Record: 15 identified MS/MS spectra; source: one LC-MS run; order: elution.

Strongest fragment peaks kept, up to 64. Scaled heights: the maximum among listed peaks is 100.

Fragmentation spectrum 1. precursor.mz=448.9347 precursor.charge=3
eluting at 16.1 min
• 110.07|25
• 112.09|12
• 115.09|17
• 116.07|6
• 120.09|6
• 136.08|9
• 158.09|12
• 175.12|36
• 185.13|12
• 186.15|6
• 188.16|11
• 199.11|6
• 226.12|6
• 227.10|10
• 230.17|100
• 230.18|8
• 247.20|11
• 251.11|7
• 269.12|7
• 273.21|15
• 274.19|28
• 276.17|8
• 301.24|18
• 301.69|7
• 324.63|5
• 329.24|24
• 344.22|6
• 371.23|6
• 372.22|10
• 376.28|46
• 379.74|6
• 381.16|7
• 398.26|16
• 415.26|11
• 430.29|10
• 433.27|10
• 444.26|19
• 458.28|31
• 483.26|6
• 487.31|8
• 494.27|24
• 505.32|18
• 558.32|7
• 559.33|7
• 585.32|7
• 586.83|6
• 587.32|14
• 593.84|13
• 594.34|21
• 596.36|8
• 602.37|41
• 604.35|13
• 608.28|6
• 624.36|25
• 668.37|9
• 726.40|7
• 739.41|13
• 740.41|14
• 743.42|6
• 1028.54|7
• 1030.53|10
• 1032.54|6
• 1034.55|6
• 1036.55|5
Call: (+229.16)-VEERPEK(+229.16), high, 99%
Chemical formula: C53[13C]8H103N13[15N]2O18 | Share of listed intensity explained: 43% | Organism: Homo sapiens
Marked peaks: 376.28 y1, 505.32 y2, 602.37 y3, 301.69 y3^2, 379.74 y4^2, 444.26 y5^2, 329.24 b1, 458.28 b2, 587.32 b3, 372.22 b4^2, 487.31 y2-H2O, 371.23 y4-NH3^2, 726.40 b4-NH3, 301.24 a1, 430.29 a2, 559.33 a3, 112.09 imm. R-NH3, 230.17 tag ion

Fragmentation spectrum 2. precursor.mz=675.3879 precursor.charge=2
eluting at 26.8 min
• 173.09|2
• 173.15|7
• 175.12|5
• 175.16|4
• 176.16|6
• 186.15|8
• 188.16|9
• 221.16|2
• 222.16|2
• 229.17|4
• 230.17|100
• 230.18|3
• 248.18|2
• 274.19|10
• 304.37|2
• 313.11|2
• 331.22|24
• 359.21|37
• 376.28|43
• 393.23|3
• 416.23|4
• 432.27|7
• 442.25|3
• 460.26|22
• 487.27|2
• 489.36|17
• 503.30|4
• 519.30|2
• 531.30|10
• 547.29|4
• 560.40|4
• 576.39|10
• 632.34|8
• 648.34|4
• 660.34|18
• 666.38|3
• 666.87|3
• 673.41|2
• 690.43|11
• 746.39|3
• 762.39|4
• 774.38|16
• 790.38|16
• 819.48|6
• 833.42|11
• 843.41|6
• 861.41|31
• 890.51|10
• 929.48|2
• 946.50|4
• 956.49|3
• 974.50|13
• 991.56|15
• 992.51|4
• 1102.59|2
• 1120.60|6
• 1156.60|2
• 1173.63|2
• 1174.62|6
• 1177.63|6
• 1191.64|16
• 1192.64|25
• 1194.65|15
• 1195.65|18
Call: (+229.16)-ETAENSLK(+229.16), high, 99%
Chemical formula: C52[13C]8H102N12[15N]2O20 | Share of listed intensity explained: 67% | Organism: Homo sapiens
Marked peaks: 376.28 y1, 489.36 y2, 576.39 y3, 690.43 y4, 819.48 y5, 890.51 y6, 991.56 y7, 359.21 b1, 460.26 b2, 531.30 b3, 660.34 b4, 774.38 b5, 861.41 b6, 974.50 b7, 673.41 y4-NH3, 442.25 b2-H2O, 843.41 b6-H2O, 956.49 b7-H2O, 331.22 a1, 432.27 a2, 503.30 a3, 632.34 a4, 746.39 a5, 833.42 a6, 946.50 a7, 666.38 precursor-H2O^2, 666.87 precursor-NH3^2, 173.09 int TA, 230.17 tag ion

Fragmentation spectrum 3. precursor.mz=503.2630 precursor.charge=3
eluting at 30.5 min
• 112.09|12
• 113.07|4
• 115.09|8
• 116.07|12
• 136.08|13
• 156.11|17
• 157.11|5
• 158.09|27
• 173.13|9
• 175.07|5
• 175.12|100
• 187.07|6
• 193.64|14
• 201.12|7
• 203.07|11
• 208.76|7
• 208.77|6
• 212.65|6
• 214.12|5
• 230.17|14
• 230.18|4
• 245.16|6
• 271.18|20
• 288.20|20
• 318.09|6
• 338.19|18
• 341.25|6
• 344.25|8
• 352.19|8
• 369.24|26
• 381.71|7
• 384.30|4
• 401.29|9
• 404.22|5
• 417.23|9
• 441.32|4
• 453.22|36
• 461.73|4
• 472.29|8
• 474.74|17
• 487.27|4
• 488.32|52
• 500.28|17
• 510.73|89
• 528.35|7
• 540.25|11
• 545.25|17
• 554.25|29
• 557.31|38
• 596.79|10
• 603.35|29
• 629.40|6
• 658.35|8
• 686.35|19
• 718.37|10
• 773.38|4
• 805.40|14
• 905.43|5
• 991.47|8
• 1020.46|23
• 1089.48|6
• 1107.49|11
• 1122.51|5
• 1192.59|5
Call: (+229.16)-RMGESDDSILR, high, 99%
Chemical formula: C58[13C]4H107N18[15N]O22S | Share of listed intensity explained: 73% | Organism: Homo sapiens
Marked peaks: 175.12 y1, 288.20 y2, 401.29 y3, 488.32 y4, 603.35 y5, 718.37 y6, 805.40 y7, 991.47 y9, 1122.51 y10, 193.64 b1^2, 352.19 b4^2, 905.43 b6, 453.22 b6^2, 1020.46 b7, 510.73 b7^2, 1107.49 b8, 554.25 b8^2, 157.11 y1-H2O, 158.09 y1-NH3, 271.18 y2-NH3, 500.28 b2-NH3, 557.31 b3-NH3, 686.35 b4-NH3, 773.38 b5-NH3, 1089.48 b8-H2O, 545.25 b8-H2O^2, 173.13 int SI-CO, 175.07 int SD-CO, 187.07 int GE, 201.12 int SI, 203.07 int SD, 318.09 int SDD, 112.09 imm. R-NH3, 230.17 tag ion

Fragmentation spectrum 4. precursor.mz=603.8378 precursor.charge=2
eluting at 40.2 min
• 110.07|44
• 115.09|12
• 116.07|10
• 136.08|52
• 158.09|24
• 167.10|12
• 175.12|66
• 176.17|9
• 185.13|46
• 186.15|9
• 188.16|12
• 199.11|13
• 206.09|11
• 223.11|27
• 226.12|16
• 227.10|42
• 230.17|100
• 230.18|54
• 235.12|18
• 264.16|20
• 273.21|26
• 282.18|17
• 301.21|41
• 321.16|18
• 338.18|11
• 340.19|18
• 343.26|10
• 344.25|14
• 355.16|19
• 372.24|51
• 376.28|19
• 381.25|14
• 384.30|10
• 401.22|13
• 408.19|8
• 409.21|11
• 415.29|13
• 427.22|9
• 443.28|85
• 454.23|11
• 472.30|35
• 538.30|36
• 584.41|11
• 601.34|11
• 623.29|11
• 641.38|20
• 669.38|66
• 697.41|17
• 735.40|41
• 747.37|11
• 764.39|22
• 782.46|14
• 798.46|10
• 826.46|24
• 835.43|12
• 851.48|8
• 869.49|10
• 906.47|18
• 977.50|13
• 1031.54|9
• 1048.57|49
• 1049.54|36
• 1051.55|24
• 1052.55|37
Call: (+229.16)-AAAPELSYR, high, 99%
Chemical formula: C51[13C]4H88N13[15N]O16 | Share of listed intensity explained: 48% | Organism: Homo sapiens
Marked peaks: 175.12 y1, 338.18 y2, 538.30 y4, 764.39 y6, 835.43 y7, 906.47 y8, 301.21 b1, 372.24 b2, 443.28 b3, 669.38 b5, 782.46 b6, 869.49 b7, 158.09 y1-NH3, 321.16 y2-NH3, 408.19 y3-NH3, 747.37 y6-NH3, 851.48 b7-H2O, 273.21 a1, 344.25 a2, 415.29 a3, 641.38 a5, 340.19 int PEL, 427.22 int PELS, 136.08 imm. Y, 230.17 tag ion

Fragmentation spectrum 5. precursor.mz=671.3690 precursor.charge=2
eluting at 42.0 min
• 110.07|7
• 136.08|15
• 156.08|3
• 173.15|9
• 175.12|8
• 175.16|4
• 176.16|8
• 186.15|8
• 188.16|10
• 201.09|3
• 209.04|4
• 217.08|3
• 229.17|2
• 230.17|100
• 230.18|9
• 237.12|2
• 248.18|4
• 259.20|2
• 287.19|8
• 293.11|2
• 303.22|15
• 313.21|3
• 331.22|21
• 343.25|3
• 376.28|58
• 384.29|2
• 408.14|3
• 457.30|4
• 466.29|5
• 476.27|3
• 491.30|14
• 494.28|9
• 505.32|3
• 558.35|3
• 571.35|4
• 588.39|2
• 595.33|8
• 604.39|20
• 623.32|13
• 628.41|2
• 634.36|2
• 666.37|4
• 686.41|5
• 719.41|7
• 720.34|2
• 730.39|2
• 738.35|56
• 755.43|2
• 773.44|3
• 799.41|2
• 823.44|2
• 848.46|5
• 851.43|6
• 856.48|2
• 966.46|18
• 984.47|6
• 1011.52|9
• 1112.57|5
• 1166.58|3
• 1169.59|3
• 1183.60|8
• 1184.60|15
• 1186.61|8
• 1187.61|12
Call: (+229.16)-TYEDIDK(+229.16), high, 99%
Chemical formula: C54[13C]8H98N10[15N]2O20 | Share of listed intensity explained: 66% | Organism: Homo sapiens
Marked peaks: 376.28 y1, 491.30 y2, 604.39 y3, 719.41 y4, 848.46 y5, 1011.52 y6, 331.22 b1, 494.28 b2, 623.32 b3, 738.35 b4, 851.43 b5, 966.46 b6, 476.27 b2-H2O, 720.34 b4-H2O, 303.22 a1, 466.29 a2, 595.33 a3, 823.44 a5, 293.11 int YE, 408.14 int YED, 136.08 imm. Y, 230.17 tag ion

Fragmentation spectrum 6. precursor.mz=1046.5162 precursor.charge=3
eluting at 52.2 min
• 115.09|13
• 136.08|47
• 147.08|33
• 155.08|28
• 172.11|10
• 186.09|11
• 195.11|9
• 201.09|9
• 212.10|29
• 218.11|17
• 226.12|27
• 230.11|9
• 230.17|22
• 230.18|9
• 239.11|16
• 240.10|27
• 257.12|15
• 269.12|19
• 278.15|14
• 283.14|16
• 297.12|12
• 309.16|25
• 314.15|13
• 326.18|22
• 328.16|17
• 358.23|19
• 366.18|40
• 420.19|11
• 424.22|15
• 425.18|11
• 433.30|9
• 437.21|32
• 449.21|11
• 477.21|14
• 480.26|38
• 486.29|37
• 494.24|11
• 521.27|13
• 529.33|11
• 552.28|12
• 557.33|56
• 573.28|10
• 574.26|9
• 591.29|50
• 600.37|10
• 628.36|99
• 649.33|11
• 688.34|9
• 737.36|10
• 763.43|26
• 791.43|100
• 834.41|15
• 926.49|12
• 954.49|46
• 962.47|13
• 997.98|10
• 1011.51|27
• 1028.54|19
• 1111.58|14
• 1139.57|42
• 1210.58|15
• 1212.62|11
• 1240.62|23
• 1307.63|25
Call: (+229.16)-QQAAYYGQTPGPGGPQPPPTQQGQQQAQ, fairly high, 90%
Chemical formula: C133[13C]4H206N39[15N]O45 | Share of listed intensity explained: 74% | Organism: Homo sapiens
Marked peaks: 147.08 y1, 218.11 y2, 1210.58 y11, 1307.63 y12, 358.23 b1, 486.29 b2, 557.33 b3, 628.36 b4, 791.43 b5, 954.49 b6, 1011.51 b7, 1139.57 b8, 1240.62 b9, 201.09 y2-NH3, 328.16 y3-H2O, 529.33 a3, 600.37 a4, 763.43 a5, 926.49 a6, 1111.58 a8, 1212.62 a9, 155.08 int PG, 186.09 int GQ, 195.11 int PP, 212.10 int GPG, 226.12 int PQ, 230.11 int QT, 257.12 int QQ, 269.12 int GPGG, 283.14 int GPQ, 309.16 int PGPG, 314.15 int QQG, 366.18 int PGPGG, 424.22 int PPTQ, 437.21 int PGGPQ, 521.27 int PPPTQ, 552.28 int PPTQQ, 649.33 int PPPTQQ, 136.08 imm. Y, 230.17 tag ion

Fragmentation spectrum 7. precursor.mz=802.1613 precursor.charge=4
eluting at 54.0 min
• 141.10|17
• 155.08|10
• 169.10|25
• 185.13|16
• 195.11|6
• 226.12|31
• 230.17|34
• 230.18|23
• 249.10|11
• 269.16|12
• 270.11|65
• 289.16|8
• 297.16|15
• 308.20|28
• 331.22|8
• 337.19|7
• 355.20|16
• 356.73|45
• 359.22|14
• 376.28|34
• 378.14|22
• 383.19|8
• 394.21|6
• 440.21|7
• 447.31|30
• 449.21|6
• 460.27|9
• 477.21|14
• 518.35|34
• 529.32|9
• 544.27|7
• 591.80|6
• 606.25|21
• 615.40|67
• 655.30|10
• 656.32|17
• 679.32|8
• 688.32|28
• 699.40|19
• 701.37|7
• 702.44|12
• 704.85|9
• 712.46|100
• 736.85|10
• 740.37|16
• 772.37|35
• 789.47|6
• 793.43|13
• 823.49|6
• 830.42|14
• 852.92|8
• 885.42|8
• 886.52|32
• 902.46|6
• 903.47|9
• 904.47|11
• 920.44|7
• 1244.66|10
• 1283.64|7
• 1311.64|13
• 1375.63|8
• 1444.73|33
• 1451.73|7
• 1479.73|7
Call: (+229.16)-DRAEEPM(+15.99)ATEPAPAGAPGDLGSQPPAAK(+229.16), fairly high, 90%
Chemical formula: C131[13C]8H223N35[15N]2O47S | Share of listed intensity explained: 62% | Organism: Homo sapiens
Marked peaks: 376.28 y1, 447.31 y2, 518.35 y3, 615.40 y4, 308.20 y4^2, 712.46 y5, 356.73 y5^2, 701.37 b4, 830.42 b5, 1375.63 b10, 688.32 b10^2, 736.85 b11^2, 772.37 b12^2, 920.44 b16^2, 823.49 y6-NH3, 1311.64 b10-CH4SO, 679.32 b10-H2O^2, 1479.73 b12-CH4SO, 141.10 int PA-CO, 155.08 int PG, 169.10 int PA, 195.11 int PP, 226.12 int QP, 270.11 int PGD, 297.16 int APAG, 337.19 int PAPA, 383.19 int PGDL, 394.21 int QPPA, 440.21 int PGDLG, 230.17 tag ion

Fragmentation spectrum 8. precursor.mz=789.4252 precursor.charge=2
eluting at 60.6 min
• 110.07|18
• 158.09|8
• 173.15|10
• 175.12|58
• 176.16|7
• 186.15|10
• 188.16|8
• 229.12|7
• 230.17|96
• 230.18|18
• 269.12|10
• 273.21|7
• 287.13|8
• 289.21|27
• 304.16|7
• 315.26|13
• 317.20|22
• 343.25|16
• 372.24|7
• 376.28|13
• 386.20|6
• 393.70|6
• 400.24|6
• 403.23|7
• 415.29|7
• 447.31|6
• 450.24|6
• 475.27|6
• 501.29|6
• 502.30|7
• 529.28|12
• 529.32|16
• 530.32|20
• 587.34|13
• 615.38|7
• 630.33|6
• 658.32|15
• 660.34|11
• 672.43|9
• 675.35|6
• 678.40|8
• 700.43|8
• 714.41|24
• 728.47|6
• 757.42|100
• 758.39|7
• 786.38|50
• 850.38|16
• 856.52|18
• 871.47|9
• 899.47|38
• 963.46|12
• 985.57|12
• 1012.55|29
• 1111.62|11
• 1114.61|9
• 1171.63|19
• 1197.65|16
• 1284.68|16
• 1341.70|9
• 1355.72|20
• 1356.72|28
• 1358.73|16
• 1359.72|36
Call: (+229.16)-SM(+15.99)EEQLLVVER, high, 99%
Chemical formula: C64[13C]4H117N16[15N]O23S | Share of listed intensity explained: 57% | Organism: Homo sapiens
Marked peaks: 175.12 y1, 304.16 y2, 403.23 y3, 502.30 y4, 615.38 y5, 728.47 y6, 856.52 y7, 985.57 y8, 1114.61 y9, 317.20 b1, 850.38 b5, 963.46 b6, 158.09 y1-NH3, 287.13 y2-NH3, 386.20 y3-NH3, 1197.65 y10-CH4SO, 400.24 b2-CH4SO, 529.28 b3-CH4SO, 658.32 b4-CH4SO, 786.38 b5-CH4SO, 899.47 b6-CH4SO, 1012.55 b7-CH4SO, 1111.62 b8-CH4SO, 289.21 a1, 757.42 precursor-CH4SO^2, 230.17 tag ion

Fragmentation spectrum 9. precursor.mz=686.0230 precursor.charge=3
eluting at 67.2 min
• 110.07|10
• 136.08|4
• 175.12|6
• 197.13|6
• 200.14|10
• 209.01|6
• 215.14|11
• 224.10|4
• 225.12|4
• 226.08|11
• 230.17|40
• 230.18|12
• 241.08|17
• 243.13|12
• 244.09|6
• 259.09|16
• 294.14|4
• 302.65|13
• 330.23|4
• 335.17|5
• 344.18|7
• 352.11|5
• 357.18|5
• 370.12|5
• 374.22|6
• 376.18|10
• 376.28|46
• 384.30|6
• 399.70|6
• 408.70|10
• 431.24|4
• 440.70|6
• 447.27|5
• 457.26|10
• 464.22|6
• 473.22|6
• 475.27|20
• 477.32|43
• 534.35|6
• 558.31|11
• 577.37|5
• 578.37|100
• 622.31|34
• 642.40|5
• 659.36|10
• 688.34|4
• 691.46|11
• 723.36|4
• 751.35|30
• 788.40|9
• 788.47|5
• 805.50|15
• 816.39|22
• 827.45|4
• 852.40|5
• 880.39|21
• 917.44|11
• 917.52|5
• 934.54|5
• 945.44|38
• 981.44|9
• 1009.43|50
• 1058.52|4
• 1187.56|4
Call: (+229.16)-GSTM(+15.99)EEELENITTK(+229.16), high, 99%
Chemical formula: C80[13C]8H148N18[15N]2O33S | Share of listed intensity explained: 76% | Organism: Homo sapiens
Marked peaks: 376.28 y1, 477.32 y2, 578.37 y3, 691.46 y4, 805.50 y5, 934.54 y6, 374.22 b2, 475.27 b3, 622.31 b4, 751.35 b5, 880.39 b6, 1009.43 b7, 788.47 y5-NH3, 917.52 y6-NH3, 457.26 b3-H2O, 558.31 b4-CH4SO, 816.39 b6-CH4SO, 945.44 b7-CH4SO, 1058.52 b8-CH4SO, 1187.56 b9-CH4SO, 447.27 a3, 723.36 a5, 852.40 a6, 981.44 a7, 197.13 int IT-H2O, 215.14 int IT, 225.12 int EL-H2O, 226.08 int EN-H2O, 241.08 int EE-H2O, 243.13 int EL, 244.09 int EN, 259.09 int EE, 357.18 int LEN, 230.17 tag ion

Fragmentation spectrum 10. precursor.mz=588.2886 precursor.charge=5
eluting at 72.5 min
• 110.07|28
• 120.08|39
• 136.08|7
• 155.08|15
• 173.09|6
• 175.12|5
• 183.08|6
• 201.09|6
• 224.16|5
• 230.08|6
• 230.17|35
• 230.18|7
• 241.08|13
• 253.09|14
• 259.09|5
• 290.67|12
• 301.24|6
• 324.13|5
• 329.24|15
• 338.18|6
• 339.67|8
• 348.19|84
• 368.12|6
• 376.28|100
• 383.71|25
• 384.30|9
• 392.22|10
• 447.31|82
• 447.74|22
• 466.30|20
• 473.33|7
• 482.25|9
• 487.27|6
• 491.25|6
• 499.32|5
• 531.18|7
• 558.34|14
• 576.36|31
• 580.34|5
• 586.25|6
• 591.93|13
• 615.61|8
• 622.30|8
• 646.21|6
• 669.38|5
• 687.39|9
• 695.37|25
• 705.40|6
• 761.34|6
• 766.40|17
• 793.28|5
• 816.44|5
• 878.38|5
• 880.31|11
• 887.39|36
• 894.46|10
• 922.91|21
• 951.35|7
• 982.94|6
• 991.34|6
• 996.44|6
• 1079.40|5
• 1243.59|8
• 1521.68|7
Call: (+229.16)-VHNDAQSFDYDHDAFLGAEEAK(+229.16), high, 99%
Chemical formula: C124[13C]8H191N31[15N]2O43 | Share of listed intensity explained: 86% | Organism: Homo sapiens
Marked peaks: 376.28 y1, 447.31 y2, 224.16 y2^2, 576.36 y3, 705.40 y4, 329.24 b1, 466.30 b2, 580.34 b3, 290.67 b3^2, 695.37 b4, 348.19 b4^2, 766.40 b5, 383.71 b5^2, 894.46 b6, 447.74 b6^2, 491.25 b7^2, 1243.59 b9, 622.30 b9^2, 1521.68 b11, 761.34 b11^2, 887.39 b13^2, 591.93 b13^3, 922.91 b14^2, 615.61 b14^3, 996.44 b15^2, 558.34 y3-H2O, 687.39 y4-H2O, 339.67 b4-NH3^2, 482.25 b7-H2O^2, 878.38 b13-H2O^2, 301.24 a1, 173.09 int AE-CO, 183.08 int AE-H2O, 201.09 int AE, 230.08 int ND, 241.08 int EE-H2O, 253.09 int DH, 259.09 int EE, 324.13 int HDA, 368.12 int DHD, 531.18 int DYDH, 110.07 imm. H, 120.08 imm. F, 136.08 imm. Y, 230.17 tag ion

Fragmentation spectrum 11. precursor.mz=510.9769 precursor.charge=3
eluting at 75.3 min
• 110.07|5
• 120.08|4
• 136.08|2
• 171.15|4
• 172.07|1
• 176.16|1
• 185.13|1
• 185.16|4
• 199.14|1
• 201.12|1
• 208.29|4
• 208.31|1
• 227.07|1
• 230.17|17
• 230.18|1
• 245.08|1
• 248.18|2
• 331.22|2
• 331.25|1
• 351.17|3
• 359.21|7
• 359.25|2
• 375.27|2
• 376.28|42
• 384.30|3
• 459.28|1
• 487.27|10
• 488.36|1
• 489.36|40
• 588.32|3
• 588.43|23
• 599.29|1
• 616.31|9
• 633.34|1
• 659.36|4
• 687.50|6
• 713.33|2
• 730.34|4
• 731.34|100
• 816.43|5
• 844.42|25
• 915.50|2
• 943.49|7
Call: (+229.16)-EQEDIVVLK(+229.16), high, 99%
Chemical formula: C63[13C]8H121N13[15N]2O21 | Share of listed intensity explained: 87% | Organism: Homo sapiens
Marked peaks: 376.28 y1, 489.36 y2, 588.43 y3, 687.50 y4, 359.21 b1, 487.27 b2, 616.31 b3, 731.34 b4, 844.42 b5, 943.49 b6, 359.25 y1-NH3, 599.29 b3-NH3, 713.33 b4-H2O, 331.22 a1, 459.28 a2, 588.32 a3, 816.43 a5, 915.50 a6, 171.15 int VV-CO, 199.14 int VV, 227.07 int ED-H2O, 245.08 int ED, 230.17 tag ion

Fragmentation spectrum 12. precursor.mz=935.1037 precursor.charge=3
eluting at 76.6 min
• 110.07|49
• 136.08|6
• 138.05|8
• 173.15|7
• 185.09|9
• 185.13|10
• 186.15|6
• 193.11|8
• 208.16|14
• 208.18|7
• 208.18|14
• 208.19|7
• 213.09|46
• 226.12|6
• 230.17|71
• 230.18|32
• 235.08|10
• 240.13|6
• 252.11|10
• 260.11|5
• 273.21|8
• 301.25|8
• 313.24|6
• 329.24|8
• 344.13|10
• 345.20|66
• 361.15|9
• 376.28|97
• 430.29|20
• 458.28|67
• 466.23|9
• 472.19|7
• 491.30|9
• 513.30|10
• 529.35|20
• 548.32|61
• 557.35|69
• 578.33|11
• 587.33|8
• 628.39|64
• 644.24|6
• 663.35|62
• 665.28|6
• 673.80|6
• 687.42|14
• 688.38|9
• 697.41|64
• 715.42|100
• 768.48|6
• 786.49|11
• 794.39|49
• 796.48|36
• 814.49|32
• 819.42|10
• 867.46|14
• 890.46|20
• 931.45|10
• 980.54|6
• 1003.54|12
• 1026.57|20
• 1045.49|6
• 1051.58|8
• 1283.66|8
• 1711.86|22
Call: (+229.16)-DLVASVPDMQGDGEDNHMDGDK(+229.16), high, 99%
Chemical formula: C109[13C]8H185N29[15N]2O44S2 | Share of listed intensity explained: 77% | Organism: Homo sapiens
Marked peaks: 376.28 y1, 491.30 y2, 548.32 y3, 663.35 y4, 794.39 y5, 931.45 y6, 466.23 y6^2, 1045.49 y7, 673.80 y10^2, 345.20 b1, 458.28 b2, 557.35 b3, 628.39 b4, 715.42 b5, 814.49 b6, 1026.57 b8, 665.28 y10-NH3^2, 697.41 b5-H2O, 796.48 b6-H2O, 430.29 a2, 529.35 a3, 687.42 a5, 786.49 a6, 185.09 int PD-CO, 213.09 int PD, 252.11 int NH, 260.11 int MQ, 344.13 int PDM, 472.19 int PDMQ, 644.24 int PDMQGD, 110.07 imm. H, 230.17 tag ion

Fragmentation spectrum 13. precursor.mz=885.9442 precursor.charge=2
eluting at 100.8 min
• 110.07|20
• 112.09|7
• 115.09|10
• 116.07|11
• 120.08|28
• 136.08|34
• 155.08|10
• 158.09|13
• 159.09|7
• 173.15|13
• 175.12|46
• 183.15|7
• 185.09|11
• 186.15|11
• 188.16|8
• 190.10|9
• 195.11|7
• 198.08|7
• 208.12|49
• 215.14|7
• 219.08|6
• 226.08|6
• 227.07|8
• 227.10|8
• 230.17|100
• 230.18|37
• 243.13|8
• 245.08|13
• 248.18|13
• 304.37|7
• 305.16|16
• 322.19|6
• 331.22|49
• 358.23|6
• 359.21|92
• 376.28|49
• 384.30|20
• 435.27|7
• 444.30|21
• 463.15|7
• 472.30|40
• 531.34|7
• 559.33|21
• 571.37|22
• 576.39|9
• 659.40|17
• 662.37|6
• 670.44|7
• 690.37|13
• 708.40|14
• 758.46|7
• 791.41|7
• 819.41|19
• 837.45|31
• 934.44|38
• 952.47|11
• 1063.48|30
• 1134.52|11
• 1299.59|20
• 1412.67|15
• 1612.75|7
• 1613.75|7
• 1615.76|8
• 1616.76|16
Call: (+229.16)-EISMEDEATTLFR, high, 99%
Chemical formula: C73[13C]4H124N17[15N]O27S | Share of listed intensity explained: 60% | Organism: Homo sapiens
Marked peaks: 175.12 y1, 322.19 y2, 435.27 y3, 708.40 y6, 837.45 y7, 952.47 y8, 1299.59 y11, 1412.67 y12, 359.21 b1, 472.30 b2, 559.33 b3, 690.37 b4, 819.41 b5, 934.44 b6, 1063.48 b7, 1134.52 b8, 158.09 y1-NH3, 305.16 y2-NH3, 331.22 a1, 444.30 a2, 531.34 a3, 662.37 a4, 791.41 a5, 215.14 int TL, 219.08 int SM, 227.07 int ED-H2O, 245.08 int ED, 463.15 int SMED, 112.09 imm. R-NH3, 120.08 imm. F, 230.17 tag ion

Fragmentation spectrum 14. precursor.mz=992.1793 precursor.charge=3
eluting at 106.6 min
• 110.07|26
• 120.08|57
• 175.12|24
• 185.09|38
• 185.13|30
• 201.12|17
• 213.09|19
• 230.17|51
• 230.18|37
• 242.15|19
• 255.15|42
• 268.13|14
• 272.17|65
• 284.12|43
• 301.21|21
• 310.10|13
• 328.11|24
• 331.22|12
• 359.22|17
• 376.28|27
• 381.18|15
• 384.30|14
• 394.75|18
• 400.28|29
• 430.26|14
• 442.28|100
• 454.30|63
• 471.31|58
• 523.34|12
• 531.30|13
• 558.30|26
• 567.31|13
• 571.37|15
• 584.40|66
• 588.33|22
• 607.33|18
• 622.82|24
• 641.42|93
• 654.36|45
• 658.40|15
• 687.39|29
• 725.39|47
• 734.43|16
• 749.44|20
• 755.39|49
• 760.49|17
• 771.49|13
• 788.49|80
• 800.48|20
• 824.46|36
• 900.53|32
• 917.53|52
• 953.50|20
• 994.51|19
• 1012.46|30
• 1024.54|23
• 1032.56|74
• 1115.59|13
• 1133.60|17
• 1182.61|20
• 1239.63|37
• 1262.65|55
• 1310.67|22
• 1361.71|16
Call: (+229.16)-AVALGFEDTEVTTTAGGTAEVAPDAVPR, high, 99%
Chemical formula: C126[13C]4H209N32[15N]O46 | Share of listed intensity explained: 67% | Organism: Homo sapiens
Marked peaks: 175.12 y1, 272.17 y2, 442.28 y4, 654.36 y6, 725.39 y7, 824.46 y8, 953.50 y9, 1024.54 y10, 1182.61 y12, 1239.63 y13, 1310.67 y14, 301.21 b1, 400.28 b2, 471.31 b3, 584.40 b4, 641.42 b5, 788.49 b6, 917.53 b7, 1032.56 b8, 1133.60 b9, 1262.65 b10, 1361.71 b11, 255.15 y2-NH3, 1115.59 b9-H2O, 760.49 a6, 185.09 int PD-CO, 185.13 int AL, 201.12 int VT, 213.09 int PD, 242.15 int ALG, 284.12 int APD, 120.08 imm. F, 230.17 tag ion

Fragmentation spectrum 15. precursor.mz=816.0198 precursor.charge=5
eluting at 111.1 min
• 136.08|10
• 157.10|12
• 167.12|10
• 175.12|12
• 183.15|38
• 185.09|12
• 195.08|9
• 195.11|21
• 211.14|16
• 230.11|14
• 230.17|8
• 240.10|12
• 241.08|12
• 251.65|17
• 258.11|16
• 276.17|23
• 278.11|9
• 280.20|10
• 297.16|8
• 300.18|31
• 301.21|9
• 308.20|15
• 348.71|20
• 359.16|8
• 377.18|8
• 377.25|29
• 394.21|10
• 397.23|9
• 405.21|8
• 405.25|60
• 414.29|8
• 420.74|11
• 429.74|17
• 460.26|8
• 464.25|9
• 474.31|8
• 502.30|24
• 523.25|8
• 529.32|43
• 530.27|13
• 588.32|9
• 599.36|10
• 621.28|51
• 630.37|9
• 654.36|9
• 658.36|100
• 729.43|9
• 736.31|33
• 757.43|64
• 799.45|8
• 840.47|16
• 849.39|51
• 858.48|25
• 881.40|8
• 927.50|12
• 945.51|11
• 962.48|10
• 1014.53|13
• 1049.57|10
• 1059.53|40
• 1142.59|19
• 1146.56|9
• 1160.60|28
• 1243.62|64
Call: (+229.16)-ALDEVTSSQPPPLPPPPPPAQETQEPSPILDSEETR, high, 99%
Chemical formula: C176[13C]4H284N43[15N]O63 | Share of listed intensity explained: 80% | Organism: Homo sapiens
Marked peaks: 175.12 y1, 276.17 y2, 405.21 y3, 621.28 y5, 736.31 y6, 849.39 y7, 962.48 y8, 1059.53 y9, 530.27 y9^2, 1146.56 y10, 1243.62 y11, 301.21 b1, 414.29 b2, 529.32 b3, 658.36 b4, 757.43 b5, 858.48 b6, 945.51 b7, 1160.60 b9, 840.47 b6-H2O, 927.50 b7-H2O, 1014.53 b8-H2O, 1142.59 b9-H2O, 630.37 a4, 729.43 a5, 157.10 int PS-CO, 167.12 int PP-CO, 183.15 int PL-CO, 185.09 int PS, 195.11 int PP, 211.14 int PL, 230.11 int TQ, 240.10 int QE-H2O, 258.11 int QE, 297.16 int PAQ, 308.20 int PPL, 359.16 int QET, 394.21 int PPAQ, 405.25 int PPPL, 460.26 int PPPPA, 502.30 int PPPLP, 523.25 int PPAQE, 588.32 int PPPPAQ, 599.36 int PPPLPP, 230.17 tag ion

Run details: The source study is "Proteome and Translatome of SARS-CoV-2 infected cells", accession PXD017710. The biological source of the sample is Homo sapiens. Sample conditions: run type: fraction series; material: cells; fraction: 2. Peptides were produced with trypsin as the protease. Mass spectrometer Q Exactive HF, fragmentation HCD.